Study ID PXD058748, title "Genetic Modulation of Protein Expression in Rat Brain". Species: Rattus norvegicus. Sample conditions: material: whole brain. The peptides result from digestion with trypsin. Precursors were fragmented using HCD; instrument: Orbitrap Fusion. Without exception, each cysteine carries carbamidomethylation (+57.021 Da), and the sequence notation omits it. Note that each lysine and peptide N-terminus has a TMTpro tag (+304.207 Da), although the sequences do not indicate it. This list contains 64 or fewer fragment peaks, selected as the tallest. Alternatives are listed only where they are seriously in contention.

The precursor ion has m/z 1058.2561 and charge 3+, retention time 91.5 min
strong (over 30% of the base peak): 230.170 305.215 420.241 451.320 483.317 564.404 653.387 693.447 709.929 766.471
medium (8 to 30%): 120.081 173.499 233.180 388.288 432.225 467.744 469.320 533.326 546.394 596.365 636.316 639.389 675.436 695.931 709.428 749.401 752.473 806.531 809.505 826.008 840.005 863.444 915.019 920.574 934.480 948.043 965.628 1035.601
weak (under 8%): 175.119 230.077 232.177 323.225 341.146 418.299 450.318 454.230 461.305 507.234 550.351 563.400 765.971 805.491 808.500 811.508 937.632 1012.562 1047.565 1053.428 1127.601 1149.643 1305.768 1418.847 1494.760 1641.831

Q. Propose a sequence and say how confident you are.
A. DLKPENLLFTDENDNLEIK (99%)

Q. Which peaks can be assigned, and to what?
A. 120.081 is immonium F, 230.077 is internal-ND, 305.215 is cleaved tag, 341.146 is internal-PEN, 420.241 is b1+, 451.320 is y1+, 454.230 is internal-PENL, 483.317 is b3++, 533.326 is b2+, 546.394 is y2-H2O+, 564.404 is y2+, 596.365 is b5++, 653.387 is b6++, 675.436 is y3-H2O+, 693.447 is y3+, 709.929 is b7++, 766.471 is b8++, 806.531 is y4+, 840.005 is b9++, 920.574 is y5+, 937.632 is a3+, 948.043 is b11++, 965.628 is b3+, 1012.562 is b12++, 1035.601 is y6+, 1149.643 is y7+, 1305.768 is b6+, 1418.847 is b7+, 1494.760 is y10+, 1641.831 is y11+